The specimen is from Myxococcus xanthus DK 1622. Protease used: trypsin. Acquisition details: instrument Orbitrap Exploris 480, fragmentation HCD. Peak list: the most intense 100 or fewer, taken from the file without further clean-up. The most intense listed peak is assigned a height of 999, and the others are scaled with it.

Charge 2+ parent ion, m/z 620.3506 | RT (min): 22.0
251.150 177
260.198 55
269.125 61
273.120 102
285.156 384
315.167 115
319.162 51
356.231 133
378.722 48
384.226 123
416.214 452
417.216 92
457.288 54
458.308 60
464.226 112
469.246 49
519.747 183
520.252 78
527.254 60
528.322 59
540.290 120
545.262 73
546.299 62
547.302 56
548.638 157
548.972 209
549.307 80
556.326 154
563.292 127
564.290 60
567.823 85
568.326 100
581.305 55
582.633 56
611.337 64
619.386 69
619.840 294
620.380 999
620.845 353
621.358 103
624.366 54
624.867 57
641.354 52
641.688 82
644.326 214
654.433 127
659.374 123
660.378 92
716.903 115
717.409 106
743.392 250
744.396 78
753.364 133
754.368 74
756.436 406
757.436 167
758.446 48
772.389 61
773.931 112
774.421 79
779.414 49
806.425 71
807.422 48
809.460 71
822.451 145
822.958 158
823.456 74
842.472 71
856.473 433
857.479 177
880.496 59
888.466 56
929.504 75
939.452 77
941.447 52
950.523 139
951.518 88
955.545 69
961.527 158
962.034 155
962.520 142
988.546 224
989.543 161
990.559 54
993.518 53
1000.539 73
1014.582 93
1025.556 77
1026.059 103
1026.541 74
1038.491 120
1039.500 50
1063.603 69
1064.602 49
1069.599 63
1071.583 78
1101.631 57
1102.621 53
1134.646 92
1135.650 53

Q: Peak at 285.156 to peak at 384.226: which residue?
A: The peaks are 99.070 apart, matching valine (V) with residue mass 99.068.

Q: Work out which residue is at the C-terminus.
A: Lysine, i.e. K.

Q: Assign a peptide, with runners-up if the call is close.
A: VANVLVVEPN(deam)GK
ID confidence: 0.95

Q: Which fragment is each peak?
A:
285.156,b3
319.162,y3
356.231,a4
384.226,b4
416.214,y4
417.216,y4 isotope
527.254,y5-H2O
545.262,y5
611.337,parent-H2O^2+
644.326,y6
743.392,y7
744.396,y7 isotope
856.473,y8
857.479,y8 isotope
955.545,y9
1069.599,y10

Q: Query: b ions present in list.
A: b3 and b4.

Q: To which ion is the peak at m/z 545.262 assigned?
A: It is y5 at m/z 545.262: the last 5 residues (EPNGK), charge 1+.

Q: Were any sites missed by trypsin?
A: Missed cleavages: none.

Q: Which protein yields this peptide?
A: Conserved domain protein (MXAN_1193, Q1DD21), residues 977 to 988.